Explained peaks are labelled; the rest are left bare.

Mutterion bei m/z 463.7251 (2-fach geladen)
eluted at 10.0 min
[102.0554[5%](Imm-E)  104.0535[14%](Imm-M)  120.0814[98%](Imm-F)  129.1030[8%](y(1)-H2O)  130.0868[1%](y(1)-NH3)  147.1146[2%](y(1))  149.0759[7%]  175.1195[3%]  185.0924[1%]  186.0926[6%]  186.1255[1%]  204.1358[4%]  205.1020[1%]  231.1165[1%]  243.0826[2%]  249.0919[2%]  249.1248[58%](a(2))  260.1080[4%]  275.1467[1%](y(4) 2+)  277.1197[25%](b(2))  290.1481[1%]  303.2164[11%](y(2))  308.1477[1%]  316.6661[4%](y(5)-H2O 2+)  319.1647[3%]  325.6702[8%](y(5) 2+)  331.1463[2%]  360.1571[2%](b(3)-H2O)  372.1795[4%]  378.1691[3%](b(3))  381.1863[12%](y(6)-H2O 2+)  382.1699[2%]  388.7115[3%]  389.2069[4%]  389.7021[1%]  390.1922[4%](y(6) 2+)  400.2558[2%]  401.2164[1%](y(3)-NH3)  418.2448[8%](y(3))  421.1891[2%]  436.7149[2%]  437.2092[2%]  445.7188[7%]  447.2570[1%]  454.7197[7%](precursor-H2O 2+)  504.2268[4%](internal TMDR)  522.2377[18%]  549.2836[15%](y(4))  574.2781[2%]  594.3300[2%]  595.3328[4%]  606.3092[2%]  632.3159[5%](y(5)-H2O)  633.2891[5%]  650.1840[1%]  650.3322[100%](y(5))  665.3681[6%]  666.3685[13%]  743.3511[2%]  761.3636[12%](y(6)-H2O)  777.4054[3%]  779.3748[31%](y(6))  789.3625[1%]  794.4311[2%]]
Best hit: FETMDRK
Certainty: high
PTMs: none
Molecular formula: C39H63N11O13S
Monoisotopic mass: 925.4328 Da
Matched intensity: 77%
Backbone bonds with an ion: 6 of 6
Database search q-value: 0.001
Source protein: Phenylacetate-coenzyme A ligase (C3Y92_04285, A0A4P6HKR9)
Protein positions: 9-15
Neutral mass: 925.436 Da
Order taken from the database: none
Probably co-isolated: MQAFKDGK, 2+, precursor 462.74. Ions: y(2) 204.1358, b(2) 260.1080, y(3) 319.1647, b(3) 331.1463, y(4) 447.2570, y(5) 594.3300, b(5) 606.3092, y(6) 665.3681

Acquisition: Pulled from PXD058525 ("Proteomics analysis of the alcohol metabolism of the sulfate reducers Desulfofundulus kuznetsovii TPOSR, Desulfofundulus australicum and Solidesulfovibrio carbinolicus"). Sample details: material: cells; genotype: wild type; treatment: electron donor: methanol; dose: 20 mM; medium: sulfate basal medium with cobalt and vitamin B12; time: mid-exponential phase. The digestion used trypsin. The spectra come from Orbitrap Exploris 480, and fragmentation was by HCD.